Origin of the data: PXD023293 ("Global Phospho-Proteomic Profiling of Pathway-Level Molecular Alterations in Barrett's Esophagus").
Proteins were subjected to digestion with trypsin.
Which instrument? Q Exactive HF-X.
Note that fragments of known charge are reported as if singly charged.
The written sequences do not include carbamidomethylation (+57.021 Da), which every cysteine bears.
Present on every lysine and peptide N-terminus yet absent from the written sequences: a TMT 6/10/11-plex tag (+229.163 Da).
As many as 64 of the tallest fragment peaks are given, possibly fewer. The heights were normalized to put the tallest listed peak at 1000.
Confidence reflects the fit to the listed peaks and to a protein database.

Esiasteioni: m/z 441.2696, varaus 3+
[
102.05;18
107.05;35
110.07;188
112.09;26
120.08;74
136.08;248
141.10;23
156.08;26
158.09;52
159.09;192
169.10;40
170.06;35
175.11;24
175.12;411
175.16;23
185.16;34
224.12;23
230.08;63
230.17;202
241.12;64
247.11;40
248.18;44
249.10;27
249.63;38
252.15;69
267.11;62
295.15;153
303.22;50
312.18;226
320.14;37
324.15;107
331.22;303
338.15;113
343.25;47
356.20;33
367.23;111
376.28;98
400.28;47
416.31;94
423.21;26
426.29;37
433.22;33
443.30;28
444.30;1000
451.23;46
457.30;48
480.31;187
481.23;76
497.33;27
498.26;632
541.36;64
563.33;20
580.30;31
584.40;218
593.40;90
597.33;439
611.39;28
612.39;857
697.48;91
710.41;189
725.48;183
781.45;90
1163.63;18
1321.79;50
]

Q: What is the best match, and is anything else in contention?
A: TLPALVWHR
Conf.: 99%

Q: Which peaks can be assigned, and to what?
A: 110.07 -> immonium H, 112.09 -> immonium R-NH3, 141.10 -> PA-CO internal, 158.09 -> y1-NH3, 159.09 -> immonium W, 169.10 -> PA internal, 175.12 -> y1, 230.17 -> intact tag, 241.12 -> y3-NH3^2+, 249.63 -> y3^2+, 295.15 -> y2-NH3, 303.22 -> a1, 312.18 -> y2, 324.15 -> WH internal, 331.22 -> b1, 416.31 -> a2, 423.21 -> VWH internal, 426.29 -> b2-H2O, 444.30 -> b2, 481.23 -> y3-NH3, 498.26 -> y3, 541.36 -> b3, 580.30 -> y4-NH3, 584.40 -> a4, 597.33 -> y4, 612.39 -> b4, 697.48 -> a5, 710.41 -> y5, 725.48 -> b5, 781.45 -> y6, 1321.79 -> p

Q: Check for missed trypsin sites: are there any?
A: No site was missed.